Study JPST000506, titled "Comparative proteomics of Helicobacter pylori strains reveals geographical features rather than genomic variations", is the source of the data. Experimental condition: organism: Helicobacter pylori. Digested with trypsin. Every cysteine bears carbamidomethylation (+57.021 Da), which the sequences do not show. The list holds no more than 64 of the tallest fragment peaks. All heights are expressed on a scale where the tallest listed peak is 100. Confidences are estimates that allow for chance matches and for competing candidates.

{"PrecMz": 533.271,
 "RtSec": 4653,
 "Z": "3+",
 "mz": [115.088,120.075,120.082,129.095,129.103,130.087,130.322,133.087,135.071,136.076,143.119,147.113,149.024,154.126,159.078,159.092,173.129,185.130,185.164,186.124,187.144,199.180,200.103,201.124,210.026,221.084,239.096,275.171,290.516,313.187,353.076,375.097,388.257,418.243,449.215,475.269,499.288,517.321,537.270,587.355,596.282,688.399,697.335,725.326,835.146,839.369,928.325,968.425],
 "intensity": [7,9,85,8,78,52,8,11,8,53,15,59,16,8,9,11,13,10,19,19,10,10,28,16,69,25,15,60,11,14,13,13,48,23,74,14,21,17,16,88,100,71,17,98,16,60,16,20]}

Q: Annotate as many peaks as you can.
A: y1 at 147.113, y3 at 275.171, y4 at 388.257, y6 at 587.355, y7 at 688.399, b3 at 449.215, b4 at 596.282, b5 at 725.326, b6 at 839.369, y1-H2O at 129.103, y1-NH3 at 130.087, y2-NH3 at 201.124, y5-NH3 at 499.288, a5 at 697.335, int AQ at 200.103, int AQI at 313.187, Imm-F at 120.082, Imm-Y at 136.076

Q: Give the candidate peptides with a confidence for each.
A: REYFENATAQIGAK, probability 0.99

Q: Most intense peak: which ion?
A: Peak m/z 596.282 -> b4: the first 4 residues (REYF), charge 1+.

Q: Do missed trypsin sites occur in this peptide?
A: 1 found, after R1.

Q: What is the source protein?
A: ATP-binding protein (DB721_08495, A0A7Z6SR14, Helicobacter pylori), residues 46 to 59 (not unique: other genes encoding it, 35).